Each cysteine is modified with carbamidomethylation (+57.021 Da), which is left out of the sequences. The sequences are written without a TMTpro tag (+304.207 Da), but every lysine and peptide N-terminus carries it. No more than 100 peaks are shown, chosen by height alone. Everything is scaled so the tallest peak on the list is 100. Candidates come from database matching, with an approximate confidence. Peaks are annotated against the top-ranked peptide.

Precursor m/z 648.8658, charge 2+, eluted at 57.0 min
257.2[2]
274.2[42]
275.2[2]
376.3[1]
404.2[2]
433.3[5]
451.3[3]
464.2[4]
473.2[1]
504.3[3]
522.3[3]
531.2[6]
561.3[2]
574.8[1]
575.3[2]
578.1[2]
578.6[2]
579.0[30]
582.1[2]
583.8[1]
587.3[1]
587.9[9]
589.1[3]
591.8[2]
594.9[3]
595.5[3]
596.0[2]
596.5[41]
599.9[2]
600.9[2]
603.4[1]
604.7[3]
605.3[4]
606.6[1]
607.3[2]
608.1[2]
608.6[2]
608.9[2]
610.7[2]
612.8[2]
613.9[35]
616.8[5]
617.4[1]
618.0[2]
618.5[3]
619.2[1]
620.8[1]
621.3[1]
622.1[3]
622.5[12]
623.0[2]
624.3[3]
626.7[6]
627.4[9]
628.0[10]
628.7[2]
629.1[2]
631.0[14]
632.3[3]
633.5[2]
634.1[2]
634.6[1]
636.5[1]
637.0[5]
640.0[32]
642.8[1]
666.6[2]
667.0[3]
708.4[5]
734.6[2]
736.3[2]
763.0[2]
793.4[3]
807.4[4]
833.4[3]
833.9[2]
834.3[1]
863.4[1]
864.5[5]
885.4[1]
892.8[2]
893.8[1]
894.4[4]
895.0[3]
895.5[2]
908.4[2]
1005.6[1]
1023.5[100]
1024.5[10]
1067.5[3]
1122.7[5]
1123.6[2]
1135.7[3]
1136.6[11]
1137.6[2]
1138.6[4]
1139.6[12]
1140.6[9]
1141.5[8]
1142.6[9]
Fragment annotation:
* 274.2 = y2
* 793.4 = y7
* 864.5 = y8
* 433.3 = b1
* 504.3 = b2
* 708.4 = b4
* 1023.5 = b7
* 1122.7 = b8
* 640.0 = precursor-H2O++
* 1024.5 = b7 13C
* 1123.6 = b8 13C
Match: QAGFVTDVR
ID confidence: 99%
Monoisotopic mass: 1295.7158 Da
Mass error: +0.9 ppm
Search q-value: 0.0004
Source protein: Lipoprotein (KY5_5034c, A0A291QEL8)
Measured neutral mass: 1295.717 Da

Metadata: Biological source: Streptomyces formicae. Experimental condition: material: whole-cell biomass; medium: SFM agar; time: 5 days growth. Peptides were produced with trypsin as the protease. Which instrument and fragmentation? Orbitrap Eclipse and CID. Fragment tolerance: 0.5 m/z.